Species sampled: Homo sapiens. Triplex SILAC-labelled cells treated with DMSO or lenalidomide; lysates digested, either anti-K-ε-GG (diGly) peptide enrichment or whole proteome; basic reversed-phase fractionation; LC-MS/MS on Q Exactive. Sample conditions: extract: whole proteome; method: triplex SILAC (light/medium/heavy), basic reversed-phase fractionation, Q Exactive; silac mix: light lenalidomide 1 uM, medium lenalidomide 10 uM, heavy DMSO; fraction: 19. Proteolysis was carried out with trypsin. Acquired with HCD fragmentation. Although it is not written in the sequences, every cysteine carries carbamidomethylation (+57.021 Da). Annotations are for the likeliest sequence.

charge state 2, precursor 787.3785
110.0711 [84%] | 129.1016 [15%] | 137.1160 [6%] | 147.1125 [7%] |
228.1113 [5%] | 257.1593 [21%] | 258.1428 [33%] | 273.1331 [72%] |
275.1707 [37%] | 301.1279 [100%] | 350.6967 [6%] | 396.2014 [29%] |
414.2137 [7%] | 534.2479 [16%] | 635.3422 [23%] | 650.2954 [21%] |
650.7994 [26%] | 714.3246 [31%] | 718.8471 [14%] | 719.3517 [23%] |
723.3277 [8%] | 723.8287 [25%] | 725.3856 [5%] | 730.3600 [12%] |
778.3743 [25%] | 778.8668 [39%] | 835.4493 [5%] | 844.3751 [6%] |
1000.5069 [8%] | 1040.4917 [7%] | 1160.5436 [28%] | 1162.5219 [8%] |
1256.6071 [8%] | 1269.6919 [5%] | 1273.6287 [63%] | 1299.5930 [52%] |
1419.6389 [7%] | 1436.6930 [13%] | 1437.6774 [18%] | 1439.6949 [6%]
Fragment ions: b2 301.13; H immonium 110.07; a2 273.13; y11 1273.63; b11 1299.59; parent-NH3^2+ 778.87; y2 275.17; y2-NH3 258.14; b12^2+ 714.32; b3-H2O 396.20; y10 1160.54; b11^2+ isotope 650.80; parent-H2O^2+ 778.37; y12^2+ isotope 719.35; b11^2+ 650.30; y2-H2O 257.16; y5 534.25; y1-H2O 129.10; y12^2+ 718.85; y12 1436.69; y7 730.36; y9 1000.51; y11-NH3 1256.61; b3 414.21; y1 147.11; b8 1040.49; b6 844.38
Call: HYLCNRPVGSDQK - confident, 99%
Modifications: only the fixed ones | Chemical formula: C66H104N22O21S | Theoretical neutral mass: 1572.7467 Da | Bonds covered: 8 of 12 | Protein match: Bridge-like lipid transfer protein family member 3B (BLTP3B, A0JNW5) | Organism: Homo sapiens | Observed mass: 1572.742 Da | Stretches of unproven order: N5-R6, P7-V8, G9-D11